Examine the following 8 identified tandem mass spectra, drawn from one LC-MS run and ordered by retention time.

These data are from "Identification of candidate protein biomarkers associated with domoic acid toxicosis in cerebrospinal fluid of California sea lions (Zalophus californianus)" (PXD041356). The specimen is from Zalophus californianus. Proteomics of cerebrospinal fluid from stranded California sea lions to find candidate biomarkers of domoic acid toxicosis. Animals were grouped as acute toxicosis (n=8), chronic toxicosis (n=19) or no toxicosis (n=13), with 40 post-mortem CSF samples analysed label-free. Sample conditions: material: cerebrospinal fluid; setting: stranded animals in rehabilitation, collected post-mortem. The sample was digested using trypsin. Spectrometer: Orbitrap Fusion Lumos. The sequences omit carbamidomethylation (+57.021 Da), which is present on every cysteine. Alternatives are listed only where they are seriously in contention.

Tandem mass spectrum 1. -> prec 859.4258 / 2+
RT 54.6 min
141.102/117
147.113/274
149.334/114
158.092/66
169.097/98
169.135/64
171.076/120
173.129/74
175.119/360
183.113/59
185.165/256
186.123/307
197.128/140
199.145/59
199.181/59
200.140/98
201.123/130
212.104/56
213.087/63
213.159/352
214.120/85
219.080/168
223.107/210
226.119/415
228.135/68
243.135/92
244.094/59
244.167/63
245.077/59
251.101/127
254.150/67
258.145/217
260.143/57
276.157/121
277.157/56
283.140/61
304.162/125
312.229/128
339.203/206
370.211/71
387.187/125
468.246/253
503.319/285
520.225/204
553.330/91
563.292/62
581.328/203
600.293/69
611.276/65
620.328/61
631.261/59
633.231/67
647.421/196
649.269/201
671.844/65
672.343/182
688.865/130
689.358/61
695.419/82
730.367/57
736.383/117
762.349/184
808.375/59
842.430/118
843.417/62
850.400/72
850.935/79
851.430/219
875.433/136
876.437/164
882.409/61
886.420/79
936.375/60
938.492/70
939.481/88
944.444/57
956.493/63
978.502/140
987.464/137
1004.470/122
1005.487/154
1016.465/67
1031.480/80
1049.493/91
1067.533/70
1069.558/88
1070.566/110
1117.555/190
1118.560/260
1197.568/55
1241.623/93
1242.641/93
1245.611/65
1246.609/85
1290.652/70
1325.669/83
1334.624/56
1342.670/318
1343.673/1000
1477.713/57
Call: DMKPQLELIEDEEK as its M+1 isotope (very likely)
Fragment assignments:
m/z 1343.673: y11 isotope
m/z 1342.670: y11
m/z 147.113: y1
m/z 1118.560: y9 isotope
m/z 468.246: int PQLE
m/z 258.145: y2-H2O
m/z 339.203: int PQL
m/z 520.225: y4
m/z 581.328: int PQLEL
m/z 649.269: y5
m/z 1117.555: y9
m/z 762.349: y6
m/z 672.343: y11^2+ isotope
m/z 219.080: a2
m/z 876.437: y7 isotope
m/z 987.464: y8-NH3
m/z 875.433: y7
m/z 387.187: y3-H2O
m/z 1004.470: y8
m/z 276.157: y2
m/z 1246.609: y10 isotope
m/z 1325.669: y11-NH3
m/z 850.400: prec-NH3^2+
m/z 1245.611: y10
m/z 671.844: y11^2+
m/z 631.261: y5-H2O

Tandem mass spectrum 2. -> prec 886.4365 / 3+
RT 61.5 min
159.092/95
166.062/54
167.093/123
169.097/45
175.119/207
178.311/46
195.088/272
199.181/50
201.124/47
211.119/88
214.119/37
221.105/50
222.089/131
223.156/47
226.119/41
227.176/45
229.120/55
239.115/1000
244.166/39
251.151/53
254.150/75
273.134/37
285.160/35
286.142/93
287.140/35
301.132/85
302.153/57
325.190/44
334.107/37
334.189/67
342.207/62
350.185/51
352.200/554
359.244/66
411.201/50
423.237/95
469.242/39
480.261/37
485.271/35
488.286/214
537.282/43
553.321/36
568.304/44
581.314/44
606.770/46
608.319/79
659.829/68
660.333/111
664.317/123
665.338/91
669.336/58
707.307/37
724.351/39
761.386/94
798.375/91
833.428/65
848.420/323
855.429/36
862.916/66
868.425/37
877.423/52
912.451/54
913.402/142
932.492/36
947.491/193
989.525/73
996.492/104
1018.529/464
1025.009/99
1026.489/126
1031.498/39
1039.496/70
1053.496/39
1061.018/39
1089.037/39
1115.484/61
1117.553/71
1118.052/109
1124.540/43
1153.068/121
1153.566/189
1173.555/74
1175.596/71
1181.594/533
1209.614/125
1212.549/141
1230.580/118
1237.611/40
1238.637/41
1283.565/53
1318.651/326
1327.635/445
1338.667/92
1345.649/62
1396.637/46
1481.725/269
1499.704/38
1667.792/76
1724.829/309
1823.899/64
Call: THLAGGAGPAVGWYHYAVSTGDEALR as its M+1 isotope (near certain)
Fragment assignments:
m/z 239.115: b2
m/z 352.200: b3
m/z 1181.594: y11
m/z 1018.529: y10
m/z 1318.651: y12
m/z 848.420: y8
m/z 1724.829: y15
m/z 1481.725: y13
m/z 488.286: y4
m/z 175.119: y1
m/z 947.491: y9
m/z 1153.566: y23^2+ isotope
m/z 1209.614: y24^2+
m/z 1153.068: y23^2+
m/z 660.333: y6
m/z 1118.052: y22^2+ isotope
m/z 996.492: y18^2+
m/z 1025.009: y19^2+
m/z 423.237: b4
m/z 159.092: W immonium
m/z 761.386: y7
m/z 1338.667: b14
m/z 665.338: b8
m/z 211.119: a2
m/z 301.132: int YH
m/z 608.319: b7
m/z 1667.792: y14
m/z 989.525: b12
m/z 1117.553: y22^2+
m/z 1175.596: b13
m/z 659.829: y12^2+
m/z 334.189: b3-H2O
m/z 359.244: y3
m/z 862.916: y15^2+
m/z 833.428: b10
m/z 1823.899: y16
m/z 912.451: y16^2+
m/z 251.151: int HL
m/z 221.105: b2-H2O
m/z 223.156: int HL-CO
m/z 169.097: int PA
m/z 325.190: int GPAV
m/z 537.282: b6
m/z 226.119: int AGP
m/z 1089.037: y21^2+
m/z 480.261: b5
m/z 855.429: b17^2+
m/z 932.492: b11

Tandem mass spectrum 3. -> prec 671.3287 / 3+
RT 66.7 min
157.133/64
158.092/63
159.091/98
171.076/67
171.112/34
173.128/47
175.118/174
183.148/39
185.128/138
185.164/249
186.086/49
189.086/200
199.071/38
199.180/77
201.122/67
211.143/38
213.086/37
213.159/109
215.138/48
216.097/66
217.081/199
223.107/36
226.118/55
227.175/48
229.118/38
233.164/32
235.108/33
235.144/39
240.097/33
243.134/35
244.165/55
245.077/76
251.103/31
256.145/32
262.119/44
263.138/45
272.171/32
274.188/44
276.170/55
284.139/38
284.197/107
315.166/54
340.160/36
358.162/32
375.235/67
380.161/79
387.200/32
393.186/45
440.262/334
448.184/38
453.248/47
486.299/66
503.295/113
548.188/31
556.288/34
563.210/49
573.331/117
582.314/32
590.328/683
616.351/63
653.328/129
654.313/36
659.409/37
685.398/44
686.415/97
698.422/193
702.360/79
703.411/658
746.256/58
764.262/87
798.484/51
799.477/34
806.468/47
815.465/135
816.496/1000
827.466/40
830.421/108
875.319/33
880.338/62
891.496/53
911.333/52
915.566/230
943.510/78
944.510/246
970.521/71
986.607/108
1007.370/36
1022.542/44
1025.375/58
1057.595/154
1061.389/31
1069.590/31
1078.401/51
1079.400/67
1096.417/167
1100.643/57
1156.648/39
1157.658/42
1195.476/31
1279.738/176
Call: SESTEDDFNAVLLSQTVR as its M+1 isotope (near certain)
Fragment assignments:
m/z 816.496: y7
m/z 590.328: y5
m/z 703.411: y6
m/z 185.164: int VL-CO
m/z 915.566: y8
m/z 189.086: a2
m/z 217.081: b2
m/z 175.118: y1
m/z 1096.417: b10
m/z 503.295: y4
m/z 213.159: int VL
m/z 986.607: y9
m/z 284.197: int AVL
m/z 764.262: b7
m/z 199.180: int LL-CO
m/z 245.077: int ED
m/z 201.122: int LS
m/z 1079.400: b10-NH3
m/z 375.235: y3
m/z 216.097: int SQ
m/z 158.092: y1-NH3
m/z 1025.375: b9
m/z 746.256: b7-H2O
m/z 1100.643: y10
m/z 911.333: b8
m/z 798.484: y7-H2O
m/z 1078.401: b10-H2O
m/z 186.086: int NA
m/z 227.175: int LL
m/z 173.128: int LS-CO
m/z 262.119: int FN
m/z 274.188: y2
m/z 685.398: y6-H2O
m/z 199.071: b2-H2O
m/z 448.184: int DFNA
m/z 1007.370: b9-H2O
m/z 799.477: y7-NH3
m/z 171.112: int AV
m/z 1195.476: b11

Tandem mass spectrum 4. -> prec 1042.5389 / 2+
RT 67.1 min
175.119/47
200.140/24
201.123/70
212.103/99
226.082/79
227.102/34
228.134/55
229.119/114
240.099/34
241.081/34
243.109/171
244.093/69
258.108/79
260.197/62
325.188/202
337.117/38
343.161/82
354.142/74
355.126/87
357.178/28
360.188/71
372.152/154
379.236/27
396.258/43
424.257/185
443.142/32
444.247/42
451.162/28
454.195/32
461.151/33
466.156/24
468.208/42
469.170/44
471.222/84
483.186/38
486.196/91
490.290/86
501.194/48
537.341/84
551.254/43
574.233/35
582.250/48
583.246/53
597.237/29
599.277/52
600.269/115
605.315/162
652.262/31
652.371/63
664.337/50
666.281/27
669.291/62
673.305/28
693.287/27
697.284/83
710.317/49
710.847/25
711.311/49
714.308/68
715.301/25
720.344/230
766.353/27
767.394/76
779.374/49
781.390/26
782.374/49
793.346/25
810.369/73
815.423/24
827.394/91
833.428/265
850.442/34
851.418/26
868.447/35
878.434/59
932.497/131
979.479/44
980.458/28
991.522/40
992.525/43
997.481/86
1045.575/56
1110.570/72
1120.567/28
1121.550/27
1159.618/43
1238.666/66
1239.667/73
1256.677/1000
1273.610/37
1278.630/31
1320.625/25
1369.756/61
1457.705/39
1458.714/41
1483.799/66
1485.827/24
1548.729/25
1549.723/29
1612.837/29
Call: VENQENIPNLVIDDTELK as its M+1 isotope (near certain)
Fragment assignments:
m/z 1256.677: y11
m/z 833.428: y7
m/z 720.344: y6
m/z 325.188: int NIP
m/z 424.257: int PNLV
m/z 243.109: int NQ
m/z 605.315: y5
m/z 372.152: int ENQ
m/z 932.497: y8
m/z 600.269: b5
m/z 229.119: b2
m/z 212.103: int PN
m/z 827.394: b7
m/z 486.196: int NQEN
m/z 490.290: y4
m/z 471.222: b4
m/z 537.341: int PNLVI
m/z 697.284: b6-NH3
m/z 343.161: b3
m/z 226.082: int EN-H2O
m/z 258.108: int QE
m/z 354.142: int ENQ-H2O
m/z 1239.667: y11-H2O isotope
m/z 810.369: b7-NH3
m/z 201.123: a2
m/z 244.093: int EN
m/z 714.308: b6
m/z 1238.666: y11-H2O
m/z 1483.799: y13
m/z 652.371: int PNLVID
m/z 260.197: y2
m/z 1369.756: y12
m/z 1045.575: y9
m/z 228.134: int NI
m/z 582.250: b5-H2O
m/z 501.194: int ENQE
m/z 1159.618: y10
m/z 240.099: int QE-H2O
m/z 461.151: int DDTE
m/z 454.195: b4-NH3
m/z 1612.837: y14
m/z 357.178: int ENI
m/z 200.140: int NI-CO
m/z 815.423: y7-H2O

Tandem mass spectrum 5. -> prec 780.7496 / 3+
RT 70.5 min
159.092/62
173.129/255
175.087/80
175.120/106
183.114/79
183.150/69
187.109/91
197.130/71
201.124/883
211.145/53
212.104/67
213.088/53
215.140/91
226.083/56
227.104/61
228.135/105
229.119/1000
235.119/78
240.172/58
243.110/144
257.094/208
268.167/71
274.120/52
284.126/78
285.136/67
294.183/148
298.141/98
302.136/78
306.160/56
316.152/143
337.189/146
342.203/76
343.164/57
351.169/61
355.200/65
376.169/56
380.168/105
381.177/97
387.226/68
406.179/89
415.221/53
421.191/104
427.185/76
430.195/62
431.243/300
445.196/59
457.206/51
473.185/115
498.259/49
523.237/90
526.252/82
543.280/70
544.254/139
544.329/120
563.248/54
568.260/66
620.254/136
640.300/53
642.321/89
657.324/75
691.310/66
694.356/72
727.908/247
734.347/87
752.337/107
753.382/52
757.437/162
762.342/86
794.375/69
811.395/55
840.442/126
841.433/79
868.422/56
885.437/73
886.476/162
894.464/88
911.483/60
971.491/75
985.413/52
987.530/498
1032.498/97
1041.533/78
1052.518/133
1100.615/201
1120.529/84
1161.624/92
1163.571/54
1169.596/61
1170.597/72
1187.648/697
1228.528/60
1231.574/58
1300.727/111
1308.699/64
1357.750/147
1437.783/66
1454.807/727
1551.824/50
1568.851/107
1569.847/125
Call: VELSDVQNPGISITENVLHFK as its M+1 isotope (near certain)
Fragment assignments:
m/z 229.119: b2
m/z 201.124: a2
m/z 1454.807: y13
m/z 1187.648: y10
m/z 987.530: y8
m/z 431.243: y3
m/z 727.908: y13^2+
m/z 1100.615: y9
m/z 757.437: y6
m/z 886.476: y7
m/z 294.183: y2
m/z 1357.750: y12
m/z 243.110: int QN
m/z 316.152: int LSD
m/z 840.442: y15-NH3^2+
m/z 1569.847: y14 isotope
m/z 544.329: y4
m/z 1300.727: y11
m/z 1568.851: y14
m/z 228.135: int VQ
m/z 298.141: int LSD-H2O
m/z 215.140: int IT
m/z 526.252: b5-H2O
m/z 302.136: int SDV
m/z 284.126: int SDV-H2O
m/z 342.203: b3
m/z 885.437: b8
m/z 197.130: int IT-H2O
m/z 268.167: int PGI
m/z 212.104: int NP
m/z 285.136: int HF
m/z 1437.783: y13-NH3
m/z 355.200: int PGIS
m/z 430.195: int SDVQ
m/z 445.196: int ELSD
m/z 343.164: int DVQ
m/z 415.221: int LSDV
m/z 753.382: b7-H2O
m/z 457.206: int DVQN
m/z 1551.824: y14-NH3

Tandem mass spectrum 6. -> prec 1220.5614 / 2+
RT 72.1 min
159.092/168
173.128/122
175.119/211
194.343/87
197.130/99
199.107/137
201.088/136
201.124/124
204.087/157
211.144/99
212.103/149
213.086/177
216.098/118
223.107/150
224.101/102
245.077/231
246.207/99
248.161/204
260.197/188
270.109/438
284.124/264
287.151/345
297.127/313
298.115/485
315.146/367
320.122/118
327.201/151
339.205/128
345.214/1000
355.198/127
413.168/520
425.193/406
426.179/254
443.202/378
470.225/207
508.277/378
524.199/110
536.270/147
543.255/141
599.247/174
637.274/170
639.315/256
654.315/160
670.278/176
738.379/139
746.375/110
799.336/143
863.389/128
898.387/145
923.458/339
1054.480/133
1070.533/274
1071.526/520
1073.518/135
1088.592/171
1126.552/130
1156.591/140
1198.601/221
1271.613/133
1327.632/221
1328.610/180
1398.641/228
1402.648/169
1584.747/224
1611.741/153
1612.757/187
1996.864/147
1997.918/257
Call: QWQPDAEWAEQFGGAVMYPTK as its M+1 isotope (near certain)
Fragment assignments:
m/z 345.214: y3
m/z 413.168: int PDAE
m/z 298.115: b2-NH3
m/z 425.193: b3-H2O
m/z 443.202: b3
m/z 508.277: y4
m/z 315.146: b2
m/z 287.151: a2
m/z 923.458: y9
m/z 1070.533: y10
m/z 284.124: int PDA
m/z 639.315: y5
m/z 426.179: b3-NH3
m/z 1584.747: y14
m/z 1198.601: y11
m/z 1327.632: y12
m/z 248.161: y2
m/z 213.086: int PD
m/z 670.278: int PDAEWA
m/z 599.247: int PDAEW
m/z 637.274: b5-H2O
m/z 159.092: W immonium
m/z 327.201: y3-H2O
m/z 738.379: y6
m/z 199.107: int PT
m/z 201.088: int AE
m/z 1054.480: y19-NH3^2+

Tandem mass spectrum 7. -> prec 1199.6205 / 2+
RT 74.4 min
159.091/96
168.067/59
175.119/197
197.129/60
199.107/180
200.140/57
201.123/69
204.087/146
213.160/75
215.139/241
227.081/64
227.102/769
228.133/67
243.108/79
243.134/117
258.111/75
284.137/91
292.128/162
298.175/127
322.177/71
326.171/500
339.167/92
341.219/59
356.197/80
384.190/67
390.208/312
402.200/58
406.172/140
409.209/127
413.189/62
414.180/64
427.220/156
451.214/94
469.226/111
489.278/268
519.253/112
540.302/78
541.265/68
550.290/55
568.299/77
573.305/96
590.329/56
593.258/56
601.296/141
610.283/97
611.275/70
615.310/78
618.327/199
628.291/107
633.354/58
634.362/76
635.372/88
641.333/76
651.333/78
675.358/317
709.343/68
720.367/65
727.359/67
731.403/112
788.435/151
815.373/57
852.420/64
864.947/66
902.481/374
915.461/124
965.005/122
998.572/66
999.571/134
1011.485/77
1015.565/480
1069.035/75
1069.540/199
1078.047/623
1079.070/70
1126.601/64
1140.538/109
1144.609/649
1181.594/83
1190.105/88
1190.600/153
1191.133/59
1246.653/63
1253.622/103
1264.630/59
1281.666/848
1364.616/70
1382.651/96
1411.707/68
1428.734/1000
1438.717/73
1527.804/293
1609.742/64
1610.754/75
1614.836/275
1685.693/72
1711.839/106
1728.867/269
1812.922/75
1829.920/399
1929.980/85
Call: ELPEVTNSVFHEINLWVSQR as its M+1 isotope (near certain)
Fragment assignments:
m/z 1428.734: y11
m/z 1281.666: y10
m/z 227.102: int PE
m/z 1144.609: y9
m/z 1078.047: y18^2+
m/z 326.171: int PEV
m/z 1015.565: y8
m/z 1829.920: y15
m/z 902.481: y7
m/z 675.358: y5
m/z 390.208: y3
m/z 1527.804: y12
m/z 1614.836: y13
m/z 1728.867: y14
m/z 489.278: y4
m/z 215.139: a2
m/z 1069.540: y18-NH3^2+
m/z 175.119: y1
m/z 199.107: int PE-CO
m/z 427.220: int PEVT
m/z 1190.600: prec-NH3^2+
m/z 788.435: y6
m/z 915.461: y15^2+
m/z 965.005: y16^2+
m/z 243.134: b2
m/z 469.226: b4
m/z 628.291: int PEVTNS
m/z 1711.839: y14-NH3
m/z 1253.622: b11
m/z 159.091: W immonium
m/z 1382.651: b12
m/z 451.214: b4-H2O
m/z 1190.105: prec-H2O^2+
m/z 651.333: b6-H2O
m/z 540.302: a5
m/z 568.299: b5
m/z 641.333: y10^2+
m/z 1069.035: y18-H2O^2+
m/z 1812.922: y15-NH3
m/z 322.177: b3-H2O
m/z 201.123: int VT
m/z 1411.707: y11-NH3
m/z 228.133: int IN
m/z 864.947: y14^2+
m/z 852.420: b8-H2O
m/z 1126.601: y9-H2O
m/z 1264.630: y10-NH3
m/z 341.219: int INL
m/z 402.200: int VTNS
m/z 200.140: int IN-CO
m/z 550.290: b5-H2O

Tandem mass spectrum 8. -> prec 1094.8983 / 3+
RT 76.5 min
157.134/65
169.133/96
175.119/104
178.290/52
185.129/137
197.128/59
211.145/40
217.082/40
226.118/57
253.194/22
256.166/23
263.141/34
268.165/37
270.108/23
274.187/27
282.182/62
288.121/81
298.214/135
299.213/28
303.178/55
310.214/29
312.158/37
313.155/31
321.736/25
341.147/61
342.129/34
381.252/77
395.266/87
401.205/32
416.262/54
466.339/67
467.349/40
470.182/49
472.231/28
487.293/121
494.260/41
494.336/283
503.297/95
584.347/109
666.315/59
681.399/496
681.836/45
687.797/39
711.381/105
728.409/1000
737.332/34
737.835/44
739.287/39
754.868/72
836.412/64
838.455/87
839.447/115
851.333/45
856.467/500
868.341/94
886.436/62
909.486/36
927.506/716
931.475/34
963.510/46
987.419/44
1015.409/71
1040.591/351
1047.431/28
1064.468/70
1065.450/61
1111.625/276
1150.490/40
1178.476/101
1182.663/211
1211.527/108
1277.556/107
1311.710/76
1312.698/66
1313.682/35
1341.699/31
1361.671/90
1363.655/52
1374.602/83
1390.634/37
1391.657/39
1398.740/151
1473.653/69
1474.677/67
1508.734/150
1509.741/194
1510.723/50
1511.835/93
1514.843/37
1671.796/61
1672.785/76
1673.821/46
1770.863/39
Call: ALLPVPDQEGPDEFYVLSEAALAQPQSLQR as its M+1 isotope (near certain)
Fragment assignments:
m/z 728.409: y6
m/z 927.506: y8
m/z 856.467: y7
m/z 1040.591: y9
m/z 494.336: b5
m/z 1111.625: y10
m/z 1182.663: y11
m/z 1509.741: b14 isotope
m/z 1398.740: y13
m/z 1508.734: b14
m/z 185.129: b2
m/z 298.214: b3
m/z 839.447: y7-NH3
m/z 711.381: y6-NH3
m/z 175.119: y1
m/z 169.133: int PV-CO
m/z 503.297: y4
m/z 1511.835: y14
m/z 1361.671: b13
m/z 395.266: b4
m/z 838.455: y7-H2O
m/z 288.121: int SEA
m/z 1311.710: y12
m/z 1672.785: b15 isotope
m/z 466.339: a5
m/z 157.134: a2
m/z 1671.796: b15
m/z 341.147: int PDQ
m/z 666.315: int PVPDQE
m/z 197.128: int PV
m/z 226.118: int QP
m/z 303.178: y2
m/z 416.262: y3
m/z 963.510: b9
m/z 217.082: int SE
m/z 211.145: int LP
m/z 1770.863: b16
m/z 312.158: int VPD
m/z 909.486: y8-H2O
m/z 342.129: int PDE
m/z 263.141: int YV
m/z 401.205: int LSEA
m/z 313.155: int PQS
m/z 310.214: int LPV
m/z 270.108: int GPD
m/z 256.166: int AAL